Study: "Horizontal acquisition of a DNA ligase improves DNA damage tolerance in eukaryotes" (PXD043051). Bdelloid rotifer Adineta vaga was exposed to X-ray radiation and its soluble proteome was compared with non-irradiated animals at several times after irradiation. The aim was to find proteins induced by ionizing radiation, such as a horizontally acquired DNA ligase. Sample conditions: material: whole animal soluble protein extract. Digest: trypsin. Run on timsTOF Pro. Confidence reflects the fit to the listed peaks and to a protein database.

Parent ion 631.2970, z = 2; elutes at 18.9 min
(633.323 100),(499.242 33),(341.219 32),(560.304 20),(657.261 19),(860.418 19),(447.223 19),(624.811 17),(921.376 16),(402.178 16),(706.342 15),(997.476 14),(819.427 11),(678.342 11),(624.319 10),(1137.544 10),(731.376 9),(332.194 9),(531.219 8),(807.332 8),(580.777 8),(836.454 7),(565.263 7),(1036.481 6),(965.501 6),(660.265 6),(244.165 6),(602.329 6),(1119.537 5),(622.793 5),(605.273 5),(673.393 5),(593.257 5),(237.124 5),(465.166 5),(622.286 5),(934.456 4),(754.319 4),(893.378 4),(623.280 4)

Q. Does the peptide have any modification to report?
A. No, none.

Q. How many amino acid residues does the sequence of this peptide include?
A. Peptide length = 10 residues.

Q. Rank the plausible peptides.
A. TYHEEFNPPK
P(correct): 0.99

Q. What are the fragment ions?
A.
237.12,a2
244.17,y2
341.22,y3
402.18,b3
499.24,y8++
531.22,b4
580.78,y9++
602.33,y5
622.29,parent-H2O++
622.79,parent-H2O++ isotope
660.27,b5
731.38,y6
807.33,b6
860.42,y7
893.38,a7
921.38,b7
997.48,y8

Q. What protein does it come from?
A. Adenylate kinase active site lid domain-containing protein (EDS130_LOCUS9226, A0A813YVW6, Adineta ricciae), residues 172 to 181; the same sequence is also encoded elsewhere (other genes: 8).

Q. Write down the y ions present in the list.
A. y2, y3, y5, y6, y7, y8 and y9.

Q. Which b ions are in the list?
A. b3, b4, b5, b6 and b7.